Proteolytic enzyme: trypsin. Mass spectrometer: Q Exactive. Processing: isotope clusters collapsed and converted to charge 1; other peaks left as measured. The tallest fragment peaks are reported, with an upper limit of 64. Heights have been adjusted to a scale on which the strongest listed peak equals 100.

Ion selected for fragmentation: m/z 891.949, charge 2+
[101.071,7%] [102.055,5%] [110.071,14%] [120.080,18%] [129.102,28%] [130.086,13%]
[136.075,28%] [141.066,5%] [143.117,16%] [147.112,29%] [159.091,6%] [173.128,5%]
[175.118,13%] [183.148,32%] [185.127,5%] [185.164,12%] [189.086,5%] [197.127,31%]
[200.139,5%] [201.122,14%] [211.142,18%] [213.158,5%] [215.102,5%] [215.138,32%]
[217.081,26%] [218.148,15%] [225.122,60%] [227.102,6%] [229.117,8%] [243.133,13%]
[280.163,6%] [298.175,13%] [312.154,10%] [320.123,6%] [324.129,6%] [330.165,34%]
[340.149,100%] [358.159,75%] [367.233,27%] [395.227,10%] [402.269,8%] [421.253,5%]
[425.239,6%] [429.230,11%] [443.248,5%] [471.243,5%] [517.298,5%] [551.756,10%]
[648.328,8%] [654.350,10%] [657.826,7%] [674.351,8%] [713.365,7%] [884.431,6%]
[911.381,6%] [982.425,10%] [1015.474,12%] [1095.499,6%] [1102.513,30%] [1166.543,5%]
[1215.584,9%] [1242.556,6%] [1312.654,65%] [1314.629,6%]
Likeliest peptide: ELDLPLSMTEHDALAK (high)
Modifications: none
Precursor neutral mass: 1781.883 Da
Fragment matches: {"b3-H2O": 340.149, "b3": 358.159, "y12": 1312.654, "b2-H2O": 225.122, "a3": 330.165, "int(LP-CO)": 183.148, "a2": 215.138, "y10": 1102.513, "y1": 147.112, "y1-H2O": 129.102, "int(LP)": 211.142, "y2": 218.148, "y2-NH3": 201.122, "imm. H": 110.071, "int(PLS)": 298.175, "y1-NH3": 130.086, "b2": 243.133, "y9": 1015.474, "y6": 654.350, "y10++": 551.756, "y11": 1215.584, "int(LD)": 229.117, "y12-NH3++": 648.328, "y4": 402.269, "y13++": 713.365, "y8": 884.431, "int(HDA)": 324.129, "int(PLS-H2O)": 280.163, "y5": 517.298, "a1": 102.055, "y2-H2O": 200.139, "int(AL)": 185.127, "a4": 443.248, "b4": 471.243}